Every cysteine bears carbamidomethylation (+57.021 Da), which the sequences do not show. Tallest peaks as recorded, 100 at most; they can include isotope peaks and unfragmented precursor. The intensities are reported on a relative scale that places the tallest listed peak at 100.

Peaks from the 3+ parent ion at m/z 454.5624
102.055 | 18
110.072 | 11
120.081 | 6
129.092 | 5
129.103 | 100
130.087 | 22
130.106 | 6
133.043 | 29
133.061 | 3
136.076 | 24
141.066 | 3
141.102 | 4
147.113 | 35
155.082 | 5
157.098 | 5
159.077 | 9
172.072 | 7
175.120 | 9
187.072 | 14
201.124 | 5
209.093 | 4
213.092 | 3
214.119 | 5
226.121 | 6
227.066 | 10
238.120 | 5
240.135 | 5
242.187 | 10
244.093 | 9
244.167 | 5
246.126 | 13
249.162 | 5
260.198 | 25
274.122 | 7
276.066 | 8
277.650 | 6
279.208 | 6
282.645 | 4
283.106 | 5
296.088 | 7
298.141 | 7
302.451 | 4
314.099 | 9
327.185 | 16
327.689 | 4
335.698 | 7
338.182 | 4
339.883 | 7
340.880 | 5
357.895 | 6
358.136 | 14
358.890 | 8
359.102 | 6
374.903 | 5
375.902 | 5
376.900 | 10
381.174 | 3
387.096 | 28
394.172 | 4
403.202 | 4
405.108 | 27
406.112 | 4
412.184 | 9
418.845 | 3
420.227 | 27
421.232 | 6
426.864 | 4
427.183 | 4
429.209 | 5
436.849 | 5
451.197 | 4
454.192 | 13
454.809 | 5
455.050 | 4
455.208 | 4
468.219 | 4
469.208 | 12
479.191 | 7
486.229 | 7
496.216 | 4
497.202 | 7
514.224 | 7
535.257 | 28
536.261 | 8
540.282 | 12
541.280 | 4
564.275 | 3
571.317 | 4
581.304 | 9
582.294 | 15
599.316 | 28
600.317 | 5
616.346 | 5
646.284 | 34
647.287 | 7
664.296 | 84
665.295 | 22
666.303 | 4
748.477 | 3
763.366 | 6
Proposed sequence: LKGENGVEDCLK
Estimated confidence: very high
Chemical formula: C56H96N16O21S
Monoisotopic mass: 1360.6657 Da
Error: -0.2 ppm
Bonds covered: 7 of 11
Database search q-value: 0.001
From protein: Isoleucine--tRNA ligase, cytoplasmic (ILS1, P09436)
Neutral mass: 1360.665 Da
Order not fixed by the main ion series: L1-K2, G3-G6
Annotated peaks:
m/z 102.06: imm E
m/z 129.10: y1-H2O
m/z 130.09: y1-NH3
m/z 130.11: y1-H2O M+1
m/z 133.04: imm C(cam)
m/z 141.10: b3-H2O(2+)
m/z 147.11: y1
m/z 242.19: b2
m/z 260.20: y2
m/z 358.14: internal GENG
m/z 387.10: internal EDC-H2O
m/z 403.20: y3-NH3
m/z 405.11: internal EDC
m/z 406.11: internal EDC M+1
m/z 420.23: y3
m/z 421.23: y3 M+1
m/z 429.21: internal KGEN
m/z 535.26: y4
m/z 536.26: y4 M+1
m/z 571.32: a6
m/z 581.30: b6-H2O
m/z 582.29: b6-NH3
m/z 599.32: b6
m/z 600.32: b6 M+1
m/z 646.28: y5-H2O
m/z 647.29: y5-H2O M+1
m/z 664.30: y5
m/z 665.30: y5 M+1
m/z 666.30: y5 M+2
m/z 763.37: y6

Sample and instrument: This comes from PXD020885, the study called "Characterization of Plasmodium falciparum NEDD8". The biological material was derived from Saccharomyces cerevisiae. Sample details: strain: BY4741; material: anti-HA immunoprecipitate of cell lysate; genotype: wild type; treatment: anti-HA immunoprecipitation; medium: YPD; extract: in-gel tryptic digest. Digestion of the proteins employed trypsin. Tandem mass spectra were obtained on Q Exactive HF by means of HCD fragmentation.